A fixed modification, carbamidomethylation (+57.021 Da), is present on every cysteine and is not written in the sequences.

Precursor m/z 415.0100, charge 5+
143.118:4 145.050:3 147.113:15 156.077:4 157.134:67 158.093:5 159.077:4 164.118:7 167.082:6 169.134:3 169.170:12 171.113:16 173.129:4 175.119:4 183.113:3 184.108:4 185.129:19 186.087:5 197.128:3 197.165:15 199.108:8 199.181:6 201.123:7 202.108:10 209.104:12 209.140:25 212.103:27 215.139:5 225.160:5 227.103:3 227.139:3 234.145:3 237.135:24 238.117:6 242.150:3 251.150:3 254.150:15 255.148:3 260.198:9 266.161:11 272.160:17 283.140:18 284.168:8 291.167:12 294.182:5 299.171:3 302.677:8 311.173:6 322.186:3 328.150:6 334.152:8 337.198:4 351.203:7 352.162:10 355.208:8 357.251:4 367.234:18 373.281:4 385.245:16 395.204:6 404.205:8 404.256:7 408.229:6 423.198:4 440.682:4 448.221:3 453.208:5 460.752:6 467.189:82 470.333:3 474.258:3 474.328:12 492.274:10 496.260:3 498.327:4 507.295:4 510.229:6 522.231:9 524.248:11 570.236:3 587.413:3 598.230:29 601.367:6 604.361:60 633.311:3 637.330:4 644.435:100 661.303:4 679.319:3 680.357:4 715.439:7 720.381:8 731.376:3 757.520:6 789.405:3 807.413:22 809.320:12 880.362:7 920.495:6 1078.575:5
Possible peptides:
- HVDDMPNALSALSDLHAHK (good)
Elemental formula: C88H139N27O29S
Intensity explained: 39%
Protein's organism: Homo sapiens
Precursor neutral mass: 2070.014 Da
Peak assignments: 147.113 -> y1 | 209.140 -> a2 | 237.135 -> b2 | 254.150 -> internal ALS-H2O | 266.161 -> y2-H2O | 272.160 -> internal ALS | 283.140 -> internal PNA | 284.168 -> y2 | 299.171 -> internal NAL | 322.186 -> internal LHA | 334.152 -> b3-H2O | 337.198 -> y3-H2O | 352.162 -> b3 | 355.208 -> y3 | 385.245 -> internal LSAL | 395.204 -> y7-H2O++ | 404.205 -> y7++ | 440.682 -> b8++ | 453.208 -> internal SDLH | 460.752 -> y8++ | 467.189 -> b4 | 474.258 -> y4-H2O | 492.274 -> y4 | 570.236 -> a5 | 598.230 -> b5 | 680.357 -> y13-NH3++ | 720.381 -> y6 | 789.405 -> y7-H2O | 807.413 -> y7 | 809.320 -> b7 | 880.362 -> b8 | 920.495 -> y8 | 1078.575 -> y10

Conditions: The biological material was derived from Homo sapiens. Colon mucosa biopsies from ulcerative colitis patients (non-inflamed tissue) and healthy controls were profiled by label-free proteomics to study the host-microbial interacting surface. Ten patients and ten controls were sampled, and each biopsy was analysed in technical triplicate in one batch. Fragmentation technique: HCD.